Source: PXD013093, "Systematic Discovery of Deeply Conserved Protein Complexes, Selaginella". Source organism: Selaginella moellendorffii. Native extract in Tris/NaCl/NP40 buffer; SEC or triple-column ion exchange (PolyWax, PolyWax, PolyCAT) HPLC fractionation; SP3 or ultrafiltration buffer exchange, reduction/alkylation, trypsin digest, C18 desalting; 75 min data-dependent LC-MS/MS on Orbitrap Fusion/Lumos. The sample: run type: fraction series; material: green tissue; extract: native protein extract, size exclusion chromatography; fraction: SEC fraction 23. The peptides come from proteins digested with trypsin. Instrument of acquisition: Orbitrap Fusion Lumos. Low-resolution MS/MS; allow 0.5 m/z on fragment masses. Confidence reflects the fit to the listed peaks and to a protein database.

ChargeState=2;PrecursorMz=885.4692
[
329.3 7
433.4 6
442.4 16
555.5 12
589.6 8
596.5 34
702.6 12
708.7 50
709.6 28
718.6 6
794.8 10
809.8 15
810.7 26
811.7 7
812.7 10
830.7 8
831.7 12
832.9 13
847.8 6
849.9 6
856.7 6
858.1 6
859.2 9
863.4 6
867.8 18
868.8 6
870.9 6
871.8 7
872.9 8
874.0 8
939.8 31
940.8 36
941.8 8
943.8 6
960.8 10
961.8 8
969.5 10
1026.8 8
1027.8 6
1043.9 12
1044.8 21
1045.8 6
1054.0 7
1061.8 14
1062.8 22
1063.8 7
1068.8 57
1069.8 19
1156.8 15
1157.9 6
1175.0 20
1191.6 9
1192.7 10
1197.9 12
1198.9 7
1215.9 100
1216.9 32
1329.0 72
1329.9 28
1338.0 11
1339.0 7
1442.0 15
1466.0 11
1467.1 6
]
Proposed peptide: ISGAILFEETLYQSAK, very strong
Modified residues: none
Calculated mass: 1768.9247 Da
Precursor mass error: -0.5 ppm
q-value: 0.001
Source protein: Fructose-bisphosphate aldolase (SELMODRAFT_227983, D8RHD1)
Position in protein: 103-118
Taxon: Selaginella moellendorffii
Measured neutral mass: 1768.924 Da
Cleavage: one end was not made by the enzyme
Residues the ladder does not order: I1-A4, S14-K16
Peak annotations:
ion	m/z
y4	433.4
b5	442.4
b6	555.5
y5	596.5
b7	702.6
y6	709.6
y7	810.7
y7 iso1	811.7
b8	831.7
y8	939.8
b9	960.8
b10-H2O	1043.9
b10	1061.8
y9	1068.8
y9 iso1	1069.8
b11-H2O	1156.8
b11-H2O iso1	1157.9
b11	1175.0
y10-H2O	1197.9
y10	1215.9
y10 iso1	1216.9
y11	1329.0
y11 iso1	1329.9
b12	1338.0
b12 iso1	1339.0
y12	1442.0
b13	1466.0
b13 iso1	1467.1